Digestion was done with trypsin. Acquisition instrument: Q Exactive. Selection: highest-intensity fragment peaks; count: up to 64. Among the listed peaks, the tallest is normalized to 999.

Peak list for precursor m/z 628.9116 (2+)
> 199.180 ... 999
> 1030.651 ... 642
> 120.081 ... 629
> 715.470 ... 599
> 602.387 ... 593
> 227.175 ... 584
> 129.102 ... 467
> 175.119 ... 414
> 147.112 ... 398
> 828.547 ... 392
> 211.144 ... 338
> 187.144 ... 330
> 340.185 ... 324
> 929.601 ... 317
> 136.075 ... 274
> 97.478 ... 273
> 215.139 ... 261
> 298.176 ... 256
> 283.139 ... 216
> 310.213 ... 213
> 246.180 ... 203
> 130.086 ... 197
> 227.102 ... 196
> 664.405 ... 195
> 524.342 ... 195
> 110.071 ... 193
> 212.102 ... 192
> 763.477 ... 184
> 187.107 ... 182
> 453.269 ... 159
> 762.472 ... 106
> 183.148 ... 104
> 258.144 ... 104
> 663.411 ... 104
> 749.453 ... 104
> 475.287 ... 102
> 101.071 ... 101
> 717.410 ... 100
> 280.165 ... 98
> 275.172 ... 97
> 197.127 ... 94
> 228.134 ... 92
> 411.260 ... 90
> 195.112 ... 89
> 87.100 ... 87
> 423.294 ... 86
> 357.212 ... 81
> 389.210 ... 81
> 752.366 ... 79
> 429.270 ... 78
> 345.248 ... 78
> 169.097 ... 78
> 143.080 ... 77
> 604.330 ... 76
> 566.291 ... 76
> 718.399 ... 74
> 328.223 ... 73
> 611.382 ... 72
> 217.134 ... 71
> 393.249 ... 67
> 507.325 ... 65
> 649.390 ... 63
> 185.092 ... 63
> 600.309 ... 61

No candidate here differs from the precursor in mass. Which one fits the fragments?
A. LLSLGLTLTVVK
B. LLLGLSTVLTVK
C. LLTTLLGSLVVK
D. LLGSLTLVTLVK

C, i.e. LLTTLLGSLVVK.

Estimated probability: 99%
What each peak is: 199.180: a2, 1030.651: y10, 715.470: y7, 602.387: y6, 227.175: b2, 129.102: y1-H2O, 147.112: y1, 828.547: y8, 187.144: internal LT-CO, 929.601: y9, 215.139: internal LT, 310.213: b3-H2O, 246.180: y2, 130.086: y1-NH3, 524.342: b5-H2O, 258.144: internal LGS, 197.127: internal LT-H2O, 411.260: b4-H2O, 357.212: internal GSLV, 429.270: b4, 345.248: y3, 328.223: b3